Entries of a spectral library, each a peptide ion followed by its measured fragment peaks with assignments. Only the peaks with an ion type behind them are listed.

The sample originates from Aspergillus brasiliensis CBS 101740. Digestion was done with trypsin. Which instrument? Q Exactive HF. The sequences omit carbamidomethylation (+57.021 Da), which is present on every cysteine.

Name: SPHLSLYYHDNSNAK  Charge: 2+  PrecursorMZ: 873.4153
157.098	0.18 a(2)
218.149	0.11 y(2)
223.155	0.71 internal-HL-CO
251.149	1.00 internal-HL
304.140	0.67 b(3)-H2O
322.151	0.44 b(3)
332.191	0.16 y(3)
435.236	0.23 b(4)
533.269	0.36 y(5)
617.335	0.14 b(6)-H2O
648.298	0.15 y(6)
772.869	0.17 y(13)-NH3^2
781.373	0.59 y(13)^2
785.351	0.44 y(7)
948.415	0.32 y(8)
1111.477	0.41 y(9)
1224.559	0.19 y(10)
1294.562	0.24 y(11)-NH3
1311.600	0.95 y(11)
1424.669	0.49 y(12)
Probability correct: 99%